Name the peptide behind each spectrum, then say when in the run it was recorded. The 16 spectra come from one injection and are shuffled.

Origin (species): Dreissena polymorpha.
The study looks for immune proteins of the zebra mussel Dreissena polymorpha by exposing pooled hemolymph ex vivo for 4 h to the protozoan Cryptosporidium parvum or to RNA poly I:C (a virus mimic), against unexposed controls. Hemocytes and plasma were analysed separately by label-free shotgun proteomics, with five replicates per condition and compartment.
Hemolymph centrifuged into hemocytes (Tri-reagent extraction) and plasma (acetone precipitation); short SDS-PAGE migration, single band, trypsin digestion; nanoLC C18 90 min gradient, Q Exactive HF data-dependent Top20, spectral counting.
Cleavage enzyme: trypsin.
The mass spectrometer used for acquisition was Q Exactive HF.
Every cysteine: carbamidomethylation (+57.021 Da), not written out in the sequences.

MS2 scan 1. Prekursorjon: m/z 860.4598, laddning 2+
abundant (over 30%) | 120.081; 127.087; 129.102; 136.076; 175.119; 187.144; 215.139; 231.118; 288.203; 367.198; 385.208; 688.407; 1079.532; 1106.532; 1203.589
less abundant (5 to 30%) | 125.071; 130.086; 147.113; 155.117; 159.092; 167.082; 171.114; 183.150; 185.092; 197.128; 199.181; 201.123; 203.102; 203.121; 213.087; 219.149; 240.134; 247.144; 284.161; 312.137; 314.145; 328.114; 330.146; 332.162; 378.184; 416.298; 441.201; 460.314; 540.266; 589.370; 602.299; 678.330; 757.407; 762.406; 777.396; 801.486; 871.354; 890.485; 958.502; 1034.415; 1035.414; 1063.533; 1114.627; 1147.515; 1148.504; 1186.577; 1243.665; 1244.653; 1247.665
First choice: VMFVEGQQIPMTLVK (prob. 99%)
Ions assigned: 120.08: imm F, 129.10: y1-H2O, 130.09: y1-NH3, 147.11: y1, 203.12: a2, 231.12: b2, 312.14: int. PMT-H2O, 314.15: int. GQQ, 330.15: int. PMT, 378.18: b3, 460.31: y4, 688.41: y6, 801.49: y7, 1114.63: y10, 1243.67: y11
Elution time: 76.3 minutes

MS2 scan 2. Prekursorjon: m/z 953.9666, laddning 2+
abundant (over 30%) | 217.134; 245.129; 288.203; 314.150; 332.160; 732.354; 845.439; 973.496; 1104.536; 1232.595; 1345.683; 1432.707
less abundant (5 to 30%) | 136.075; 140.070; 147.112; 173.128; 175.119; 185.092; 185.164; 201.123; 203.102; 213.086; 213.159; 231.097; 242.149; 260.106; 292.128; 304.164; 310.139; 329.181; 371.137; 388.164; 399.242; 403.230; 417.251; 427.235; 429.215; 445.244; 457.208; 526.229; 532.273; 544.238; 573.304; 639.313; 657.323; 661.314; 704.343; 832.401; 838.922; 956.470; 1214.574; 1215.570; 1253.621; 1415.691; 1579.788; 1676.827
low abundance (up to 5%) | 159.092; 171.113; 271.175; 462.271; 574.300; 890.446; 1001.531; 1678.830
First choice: ETPFSIQMQIAEEDLR (prob. 99%)
Ions assigned: 173.13: int. SI-CO, 175.12: y1, 201.12: int. SI, 203.10: a2, 213.09: b2-H2O, 217.13: int. PF-CO, 231.10: b2, 242.15: int. IQ, 245.13: int. PF, 260.11: int. QM, 271.18: y2-NH3, 288.20: y2, 310.14: b3-H2O, 314.15: int. PFS-H2O, 329.18: int. SIQ, 332.16: int. PFS, 388.16: int. QMQ, 403.23: y3, 445.24: int. PFSI, 457.21: b4-H2O, 532.27: y4, 544.24: b5-H2O, 573.30: int. PFSIQ, 657.32: b6-H2O, 661.31: y5, 704.34: int. PFSIQM, 732.35: y6, 838.92: y14²⁺, 845.44: y7, 956.47: y8-NH3, 973.50: y8, 1104.54: y9, 1214.57: y10-H2O, 1215.57: y10-NH3, 1232.60: y10, 1345.68: y11, 1415.69: y12-NH3, 1432.71: y12, 1579.79: y13, 1676.83: y14
Elution time: 79.0 minutes

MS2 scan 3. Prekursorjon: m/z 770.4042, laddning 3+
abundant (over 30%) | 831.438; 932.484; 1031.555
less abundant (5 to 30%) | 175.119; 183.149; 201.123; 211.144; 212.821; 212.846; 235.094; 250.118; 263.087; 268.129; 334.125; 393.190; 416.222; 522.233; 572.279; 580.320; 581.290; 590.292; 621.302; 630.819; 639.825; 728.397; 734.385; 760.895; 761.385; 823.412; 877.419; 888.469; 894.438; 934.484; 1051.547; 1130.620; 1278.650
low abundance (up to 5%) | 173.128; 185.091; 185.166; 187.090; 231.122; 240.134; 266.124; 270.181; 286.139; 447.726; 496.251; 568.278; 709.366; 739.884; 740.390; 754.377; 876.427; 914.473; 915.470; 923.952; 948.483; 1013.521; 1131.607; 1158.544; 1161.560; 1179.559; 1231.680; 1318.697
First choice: SKHQVENAPSTVVTPLVEMSR (prob. 99%)
Ions assigned: 173.13: int. TV-CO, 175.12: y1, 183.15: int. PL-CO, 185.09: int. PS, 201.12: int. TV, 211.14: int. PL, 266.12: int. HQ, 268.13: int. PST-H2O, 286.14: int. PST, 393.19: y3, 416.22: y7²⁺, 447.73: b8²⁺, 496.25: b9²⁺, 522.23: y4, 580.32: b5, 581.29: b11-H2O²⁺, 590.29: b11²⁺, 621.30: y5, 630.82: b12-H2O²⁺, 639.83: b12²⁺, 709.37: b6, 734.39: y6, 739.88: b14²⁺, 740.39: b14²⁺+i, 823.41: b7, 831.44: y7, 876.43: b8-H2O, 877.42: b8-NH3, 894.44: b8, 914.47: y8-H2O, 915.47: y8-NH3, 932.48: y8, 1031.56: y9, 1130.62: y10, 1161.56: b11-H2O, 1231.68: y11, 1278.65: b12, 1318.70: y12
Elution time: 50.3 minutes

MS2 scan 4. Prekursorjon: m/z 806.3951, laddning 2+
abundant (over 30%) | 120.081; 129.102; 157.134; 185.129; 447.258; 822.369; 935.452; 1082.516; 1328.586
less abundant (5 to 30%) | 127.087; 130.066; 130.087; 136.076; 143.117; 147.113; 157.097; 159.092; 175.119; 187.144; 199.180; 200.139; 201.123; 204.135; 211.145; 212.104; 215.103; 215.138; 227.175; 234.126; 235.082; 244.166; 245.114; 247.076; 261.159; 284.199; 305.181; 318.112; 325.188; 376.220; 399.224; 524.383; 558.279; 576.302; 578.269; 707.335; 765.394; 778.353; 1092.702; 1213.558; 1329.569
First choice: ALVDMFLDMEAATGK (prob. 99%)
Ions assigned: 120.08: imm F, 129.10: y1-H2O, 130.09: y1-NH3, 147.11: y1, 157.13: a2, 185.13: b2, 204.14: y2, 215.10: int. VD, 247.08: int. DM, 261.16: int. FL, 284.20: b3, 305.18: y3, 376.22: y4, 399.22: b4, 447.26: y5, 576.30: y6, 707.34: y7, 822.37: y8, 935.45: y9, 1082.52: y10, 1213.56: y11, 1328.59: y12
Elution time: 86.0 minutes

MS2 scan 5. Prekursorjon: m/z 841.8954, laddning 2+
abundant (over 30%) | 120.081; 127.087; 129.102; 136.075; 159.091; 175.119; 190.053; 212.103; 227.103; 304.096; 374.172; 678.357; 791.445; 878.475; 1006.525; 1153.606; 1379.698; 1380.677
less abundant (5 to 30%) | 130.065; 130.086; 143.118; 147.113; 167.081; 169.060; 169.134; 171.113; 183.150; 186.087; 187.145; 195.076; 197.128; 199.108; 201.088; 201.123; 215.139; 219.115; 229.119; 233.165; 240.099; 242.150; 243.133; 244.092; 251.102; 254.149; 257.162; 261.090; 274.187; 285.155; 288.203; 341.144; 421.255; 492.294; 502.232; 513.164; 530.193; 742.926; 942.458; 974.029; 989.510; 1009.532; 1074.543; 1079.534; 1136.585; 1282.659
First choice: (ac)-M(ox)NPEFQSIGEAFVR (prob. 99%)
Ions assigned: 120.08: imm F, 143.12: int. IG-CO, 171.11: int. IG, 175.12: y1, 190.05: b1, 199.11: int. PE-CO, 201.09: int. EA, 201.12: int. SI, 212.10: int. NP, 219.12: int. AF, 227.10: int. PE, 240.10: b2-CH4SO, 257.16: y2-NH3, 274.19: y2, 304.10: b2, 341.14: int. NPE, 374.17: int. PEF, 421.26: y3, 492.29: y4, 502.23: int. PEFQ, 513.16: b4-NH3, 530.19: b4, 678.36: y6, 791.45: y7, 878.48: y8, 989.51: y9-NH3, 1006.53: y9, 1136.59: y10-NH3, 1153.61: y10, 1379.70: y12
Elution time: 81.6 minutes

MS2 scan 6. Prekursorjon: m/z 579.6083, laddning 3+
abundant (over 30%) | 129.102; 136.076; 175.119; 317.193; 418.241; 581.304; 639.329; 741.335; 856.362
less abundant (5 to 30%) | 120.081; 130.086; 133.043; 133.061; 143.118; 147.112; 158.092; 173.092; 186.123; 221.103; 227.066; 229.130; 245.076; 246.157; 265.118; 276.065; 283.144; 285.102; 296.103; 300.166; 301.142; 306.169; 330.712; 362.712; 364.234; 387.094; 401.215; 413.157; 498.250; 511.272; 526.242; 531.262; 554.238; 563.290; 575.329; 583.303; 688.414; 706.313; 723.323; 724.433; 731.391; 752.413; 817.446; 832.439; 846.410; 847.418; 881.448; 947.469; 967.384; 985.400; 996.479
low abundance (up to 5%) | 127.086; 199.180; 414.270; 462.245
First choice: LLHM(ox)AGIEDCYTAAR (prob. 99%)
Ions assigned: 133.04: imm C(cam), 136.08: imm Y, 158.09: y1-NH3, 173.09: int. TA, 175.12: y1, 199.18: a2, 227.07: int. ED-H2O, 229.13: y2-NH3, 245.08: int. ED, 246.16: y2, 265.12: int. YT, 276.07: int. DC, 285.10: int. HM(ox), 300.17: y3-NH3, 317.19: y3, 364.23: b3, 401.22: y4-NH3, 418.24: y4, 511.27: b4, 563.29: y5-H2O, 575.33: b6-CH4SO, 581.30: y5, 639.33: b6, 688.41: b7-CH4SO, 723.32: y6-H2O, 741.34: y6, 752.41: b7, 856.36: y7, 881.45: b8, 985.40: y8, 996.48: b9
Elution time: 39.6 minutes

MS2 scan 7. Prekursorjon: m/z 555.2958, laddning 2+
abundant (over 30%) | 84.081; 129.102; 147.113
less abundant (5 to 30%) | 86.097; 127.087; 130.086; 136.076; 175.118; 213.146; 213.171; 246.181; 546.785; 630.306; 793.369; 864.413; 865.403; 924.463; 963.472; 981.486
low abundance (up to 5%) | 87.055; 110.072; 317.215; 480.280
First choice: KGSEEVYAVK (prob. 99%)
Ions assigned: 84.08: imm K-NH3, 129.10: y1-H2O, 130.09: y1-NH3, 136.08: imm Y, 147.11: y1, 246.18: y2, 317.22: y3, 480.28: y4, 546.79: parent-NH3²⁺, 630.31: b6, 793.37: b7, 864.41: b8, 924.46: y8, 963.47: b9, 981.49: y9
Elution time: 19.4 minutes

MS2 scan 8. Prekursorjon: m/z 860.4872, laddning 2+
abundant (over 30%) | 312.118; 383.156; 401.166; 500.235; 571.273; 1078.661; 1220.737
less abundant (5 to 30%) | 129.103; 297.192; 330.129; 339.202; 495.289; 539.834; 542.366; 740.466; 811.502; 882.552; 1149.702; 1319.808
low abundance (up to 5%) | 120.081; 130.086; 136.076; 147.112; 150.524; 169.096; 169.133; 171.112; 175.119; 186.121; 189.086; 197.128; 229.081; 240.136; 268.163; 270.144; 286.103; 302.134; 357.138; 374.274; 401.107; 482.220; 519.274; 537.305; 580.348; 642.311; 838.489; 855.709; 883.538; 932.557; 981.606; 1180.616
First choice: (ac)-ADTAVAAPVAAPTPAKVK (prob. 99%)
Ions assigned: 129.10: y1-H2O, 130.09: y1-NH3, 147.11: y1, 169.10: int. AP, 169.13: int. PV-CO, 171.11: int. AV, 197.13: int. PV, 229.08: b2, 240.14: int. AAP, 270.14: int. APT, 297.19: int. PAK, 302.13: a3, 312.12: b3-H2O, 330.13: b3, 339.20: int. VAAP, 374.27: y3, 383.16: b4-H2O, 401.17: b4, 482.22: b5-H2O, 495.29: int. PTPAK, 500.24: b5, 537.31: int. PVAAPT, 539.83: y11²⁺, 542.37: y5, 571.27: b6, 642.31: b7, 740.47: y7, 811.50: y8, 981.61: y10, 1078.66: y11, 1149.70: y12, 1220.74: y13, 1319.81: y14
Elution time: 49.9 minutes

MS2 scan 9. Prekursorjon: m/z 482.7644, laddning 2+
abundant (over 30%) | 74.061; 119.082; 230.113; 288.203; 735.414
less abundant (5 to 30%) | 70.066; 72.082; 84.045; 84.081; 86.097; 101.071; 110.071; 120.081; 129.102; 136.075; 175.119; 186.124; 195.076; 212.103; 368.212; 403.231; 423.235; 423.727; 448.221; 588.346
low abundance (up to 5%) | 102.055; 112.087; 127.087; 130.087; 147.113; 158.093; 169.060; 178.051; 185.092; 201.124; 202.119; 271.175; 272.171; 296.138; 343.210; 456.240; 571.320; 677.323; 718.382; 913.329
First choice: TQFGKDLR (prob. 99%)
Ions assigned: 74.06: a1, 84.05: imm Q-NH3, 84.08: imm K-NH3, 86.10: imm L/I, 101.07: imm Q, 112.09: imm R-NH3, 120.08: imm F, 158.09: y1-NH3, 175.12: y1, 186.12: int. GK, 202.12: a2, 212.10: b2-H2O, 230.11: b2, 271.18: y2-NH3, 288.20: y2, 368.21: y6²⁺, 403.23: y3, 423.24: y7-H2O²⁺, 423.73: y7-NH3²⁺, 448.22: int. FGKD, 571.32: y5-NH3, 588.35: y5, 677.32: b6, 718.38: y6-NH3, 735.41: y6
Elution time: 22.6 minutes

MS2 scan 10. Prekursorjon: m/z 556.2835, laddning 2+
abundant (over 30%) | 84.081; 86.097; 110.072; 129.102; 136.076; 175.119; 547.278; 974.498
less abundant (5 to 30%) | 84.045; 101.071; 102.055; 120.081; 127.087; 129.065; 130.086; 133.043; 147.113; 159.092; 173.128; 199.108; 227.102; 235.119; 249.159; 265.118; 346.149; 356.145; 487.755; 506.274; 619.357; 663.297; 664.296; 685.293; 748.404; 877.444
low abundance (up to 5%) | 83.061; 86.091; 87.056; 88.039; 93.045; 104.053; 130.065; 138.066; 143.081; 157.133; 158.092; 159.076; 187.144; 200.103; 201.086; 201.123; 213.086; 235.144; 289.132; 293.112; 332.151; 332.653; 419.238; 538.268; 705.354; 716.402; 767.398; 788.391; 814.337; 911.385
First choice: HPEELSLMR (prob. 99%)
Ions assigned: 84.05: imm E-H2O, 86.10: imm L/I, 102.06: imm E, 104.05: imm M, 110.07: imm H, 158.09: y1-NH3, 173.13: int. LS-CO, 175.12: y1, 199.11: int. PE-CO, 201.12: int. LS, 227.10: int. PE, 235.12: b2, 289.13: y2-NH3, 346.15: b3-H2O, 356.15: int. PEE, 419.24: y3, 487.76: y8²⁺, 506.27: y4, 547.28: parent-H2O²⁺, 619.36: y5, 748.40: y6, 788.39: b7-H2O, 877.44: y7, 974.50: y8
Elution time: 37.1 minutes

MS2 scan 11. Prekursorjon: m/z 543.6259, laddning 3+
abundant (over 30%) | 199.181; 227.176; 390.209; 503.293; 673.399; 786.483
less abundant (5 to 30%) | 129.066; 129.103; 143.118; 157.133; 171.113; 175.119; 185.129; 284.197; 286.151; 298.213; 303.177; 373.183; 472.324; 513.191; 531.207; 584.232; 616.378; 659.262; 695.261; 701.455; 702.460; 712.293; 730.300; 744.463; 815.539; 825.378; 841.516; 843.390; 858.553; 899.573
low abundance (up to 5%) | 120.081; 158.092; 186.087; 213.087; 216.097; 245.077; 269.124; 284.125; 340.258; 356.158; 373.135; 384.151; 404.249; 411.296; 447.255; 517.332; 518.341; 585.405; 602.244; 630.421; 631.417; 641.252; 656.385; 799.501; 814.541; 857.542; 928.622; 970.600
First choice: GAGTDEQAIIGIISQR (prob. 99%)
Ions assigned: 129.07: b2, 143.12: int. IG-CO, 157.13: int. AI-CO, 158.09: a3, 171.11: int. IG, 175.12: y1, 185.13: int. AI, 186.09: b3, 199.18: int. II-CO, 216.10: int. SQ, 227.18: int. II, 245.08: int. DE, 269.12: b4-H2O, 284.20: int. IIG, 286.15: y2-NH3, 298.21: int. AII, 303.18: y2, 373.14: int. DEQ, 373.18: y3-NH3, 384.15: b5-H2O, 390.21: y3, 503.29: y4, 513.19: b6-H2O, 531.21: b6, 616.38: y5, 641.25: b7-H2O, 659.26: b7, 673.40: y6, 712.29: b8-H2O, 730.30: b8, 786.48: y7, 825.38: b9-H2O, 843.39: b9, 899.57: y8, 970.60: y9
Elution time: 74.2 minutes

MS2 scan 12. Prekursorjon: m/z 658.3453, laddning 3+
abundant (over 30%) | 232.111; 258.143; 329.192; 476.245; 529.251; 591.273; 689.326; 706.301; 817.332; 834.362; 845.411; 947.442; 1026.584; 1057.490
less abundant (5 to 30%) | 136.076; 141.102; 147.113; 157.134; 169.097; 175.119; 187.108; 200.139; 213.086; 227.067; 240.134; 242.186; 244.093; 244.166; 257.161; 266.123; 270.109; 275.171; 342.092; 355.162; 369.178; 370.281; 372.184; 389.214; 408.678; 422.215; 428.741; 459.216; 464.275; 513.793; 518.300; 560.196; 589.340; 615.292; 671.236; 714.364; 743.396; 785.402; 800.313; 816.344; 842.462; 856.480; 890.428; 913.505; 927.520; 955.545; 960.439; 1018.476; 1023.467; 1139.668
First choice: IKKLEEDVAIQDDSNQK (prob. 99%)
Ions assigned: 147.11: y1, 242.19: b2, 244.09: int. QD, 257.16: y2-H2O, 258.14: y2-NH3, 275.17: y2, 370.28: b3, 372.18: y3-NH3, 389.21: y3, 408.68: y7-H2O²⁺, 428.74: b7²⁺, 459.22: y4-NH3, 476.25: y4, 513.79: b9²⁺, 591.27: y5, 706.30: y6, 816.34: y7-H2O, 817.33: y7-NH3, 834.36: y7, 856.48: b7, 947.44: y8, 955.55: b8, 1018.48: y9, 1026.58: b9, 1139.67: b10
Elution time: 29.5 minutes

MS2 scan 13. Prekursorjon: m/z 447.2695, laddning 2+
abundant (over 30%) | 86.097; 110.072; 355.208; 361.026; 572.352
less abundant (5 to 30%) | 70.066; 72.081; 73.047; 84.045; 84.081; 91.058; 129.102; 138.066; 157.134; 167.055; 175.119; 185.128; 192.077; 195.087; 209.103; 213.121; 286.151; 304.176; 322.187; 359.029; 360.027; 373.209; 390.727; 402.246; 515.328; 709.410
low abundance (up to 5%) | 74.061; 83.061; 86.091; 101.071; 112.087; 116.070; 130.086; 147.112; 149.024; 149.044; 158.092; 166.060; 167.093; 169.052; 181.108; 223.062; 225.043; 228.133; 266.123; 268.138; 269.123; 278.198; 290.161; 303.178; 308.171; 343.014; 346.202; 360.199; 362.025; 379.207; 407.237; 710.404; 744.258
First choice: ALHGLNIR (prob. 98%)
Ions assigned: 86.10: imm L/I, 110.07: imm H, 112.09: imm R-NH3, 157.13: a2, 158.09: y1-NH3, 167.09: int. HG-CO, 175.12: y1, 185.13: b2, 195.09: int. HG, 228.13: int. LN, 304.18: b3-H2O, 308.17: int. LHG, 322.19: b3, 355.21: y6²⁺, 379.21: b4, 402.25: y3, 515.33: y4, 572.35: y5, 709.41: y6
Elution time: 17.4 minutes

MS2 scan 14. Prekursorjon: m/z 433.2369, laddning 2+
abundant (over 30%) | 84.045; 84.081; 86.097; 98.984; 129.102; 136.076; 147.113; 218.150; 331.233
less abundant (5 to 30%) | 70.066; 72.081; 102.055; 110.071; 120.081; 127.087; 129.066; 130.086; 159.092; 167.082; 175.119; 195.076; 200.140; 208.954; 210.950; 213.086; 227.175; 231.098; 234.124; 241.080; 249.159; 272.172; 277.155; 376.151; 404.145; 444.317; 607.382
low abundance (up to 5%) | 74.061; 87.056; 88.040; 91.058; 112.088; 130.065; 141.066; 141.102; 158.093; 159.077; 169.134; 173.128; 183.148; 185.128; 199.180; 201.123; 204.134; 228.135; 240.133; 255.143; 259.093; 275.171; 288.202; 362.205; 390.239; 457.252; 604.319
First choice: EEYLLAK (prob. 98%)
Ions assigned: 84.05: imm E-H2O, 84.08: imm K-NH3, 86.10: imm L/I, 102.06: a1, 129.10: y1-H2O, 130.09: y1-NH3, 136.08: imm Y, 147.11: y1, 185.13: int. LA, 199.18: int. LL-CO, 200.14: y2-H2O, 201.12: y2-NH3, 218.15: y2, 227.18: int. LL, 231.10: a2, 241.08: b2-H2O, 249.16: int. YL-CO, 259.09: b2, 277.16: int. YL, 331.23: y3, 390.24: int. YLL, 404.15: b3-H2O, 444.32: y4, 607.38: y5
Elution time: 40.9 minutes

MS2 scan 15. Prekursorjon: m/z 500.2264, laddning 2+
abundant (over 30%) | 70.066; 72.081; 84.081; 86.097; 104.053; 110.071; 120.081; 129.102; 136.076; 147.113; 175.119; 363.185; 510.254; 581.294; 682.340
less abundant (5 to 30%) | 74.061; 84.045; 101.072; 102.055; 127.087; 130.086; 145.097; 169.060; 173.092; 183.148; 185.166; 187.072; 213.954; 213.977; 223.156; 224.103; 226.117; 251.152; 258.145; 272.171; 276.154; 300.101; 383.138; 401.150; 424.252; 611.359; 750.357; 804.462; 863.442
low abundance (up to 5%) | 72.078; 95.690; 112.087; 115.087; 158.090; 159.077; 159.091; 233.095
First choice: EGMTAFSEK (prob. 99%)
Ions assigned: 74.06: imm T, 84.05: imm E-H2O, 84.08: imm K-NH3, 102.06: a1, 104.05: imm M, 120.08: imm F, 129.10: y1-H2O, 130.09: y1-NH3, 147.11: y1, 159.08: a2, 169.06: b2-H2O, 187.07: b2, 258.15: y2-H2O, 276.15: y2, 300.10: b3-H2O, 363.19: y3, 401.15: b4-H2O, 510.25: y4, 581.29: y5, 682.34: y6
Elution time: 34.8 minutes

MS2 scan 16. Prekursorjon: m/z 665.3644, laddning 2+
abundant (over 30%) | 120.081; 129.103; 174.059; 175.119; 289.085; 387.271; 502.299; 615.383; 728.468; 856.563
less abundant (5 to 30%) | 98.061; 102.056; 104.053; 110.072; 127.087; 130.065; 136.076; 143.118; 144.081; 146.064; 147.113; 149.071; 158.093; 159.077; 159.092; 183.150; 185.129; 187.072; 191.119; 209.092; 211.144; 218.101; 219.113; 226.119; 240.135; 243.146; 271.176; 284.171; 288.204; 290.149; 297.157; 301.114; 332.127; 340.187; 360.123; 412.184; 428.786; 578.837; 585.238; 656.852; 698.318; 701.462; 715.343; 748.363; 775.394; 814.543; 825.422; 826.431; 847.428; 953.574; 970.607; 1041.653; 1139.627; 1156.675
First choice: (ac)-MDANKLIDVLR (prob. 99%)
Ions assigned: 104.05: imm M, 146.06: a1, 158.09: y1-NH3, 159.08: int. DA-CO, 174.06: b1, 175.12: y1, 187.07: int. DA, 243.15: int. NK, 271.18: y2-NH3, 288.20: y2, 289.09: b2, 301.11: int. DAN, 332.13: a3, 360.12: b3, 387.27: y3, 428.79: y7²⁺, 502.30: y4, 578.84: y10²⁺, 585.24: b5-NH3, 615.38: y5, 656.85: parent-NH3²⁺, 698.32: b6-NH3, 715.34: b6, 728.47: y6, 856.56: y7, 953.57: y8-NH3, 970.61: y8, 1041.65: y9, 1156.68: y10
Elution time: 79.7 minutes